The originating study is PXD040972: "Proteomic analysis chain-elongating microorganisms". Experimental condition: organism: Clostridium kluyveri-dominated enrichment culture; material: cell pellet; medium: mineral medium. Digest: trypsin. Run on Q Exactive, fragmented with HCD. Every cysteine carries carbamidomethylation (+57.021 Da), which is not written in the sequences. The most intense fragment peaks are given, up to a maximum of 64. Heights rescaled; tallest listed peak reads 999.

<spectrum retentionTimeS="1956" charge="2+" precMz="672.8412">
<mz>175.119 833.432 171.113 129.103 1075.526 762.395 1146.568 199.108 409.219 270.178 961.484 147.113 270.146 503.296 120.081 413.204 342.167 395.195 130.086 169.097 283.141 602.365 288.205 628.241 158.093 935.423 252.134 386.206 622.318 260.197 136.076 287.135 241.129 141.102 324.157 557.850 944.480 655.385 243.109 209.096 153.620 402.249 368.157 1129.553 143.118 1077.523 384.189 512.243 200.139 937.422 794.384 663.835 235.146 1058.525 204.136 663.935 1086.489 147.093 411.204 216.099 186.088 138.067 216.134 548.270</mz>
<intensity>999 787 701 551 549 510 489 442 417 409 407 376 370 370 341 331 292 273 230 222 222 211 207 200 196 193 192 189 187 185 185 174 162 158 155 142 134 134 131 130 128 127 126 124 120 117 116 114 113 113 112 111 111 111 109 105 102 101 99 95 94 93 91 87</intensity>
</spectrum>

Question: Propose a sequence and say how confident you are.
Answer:
  TPANQACVTNLR | very high

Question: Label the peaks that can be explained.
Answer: y_1 (175.119) | y_2 (288.205) | y_3 (402.249) | y_4 (503.296) | y_5 (602.365) | y_6 (762.395) | y_7 (833.432) | y_8 (961.484) | y_9 (1075.526) | y_10 (1146.568) | y_11²⁺ (622.318) | b_2 (199.108) | b_3 (270.146) | b_4 (384.189) | b_5 (512.243) | y_1-NH3 (158.093) | y_9-NH3 (1058.525) | y_10-NH3 (1129.553) | b_3-H2O (252.134) | a_2 (171.113) | prec-H2O²⁺ (663.835) | internal PA-CO (141.102) | internal PA (169.097) | internal AN (186.088) | internal TN (216.099) | internal NQ (243.109) | internal PAN (283.141)

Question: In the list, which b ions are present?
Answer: b2, b3, b4 and b5.

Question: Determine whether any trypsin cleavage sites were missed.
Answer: Missed sites: 0.

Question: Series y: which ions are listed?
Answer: y1, y2, y3, y4, y5, y6, y7, y8, y9, y10 and y11.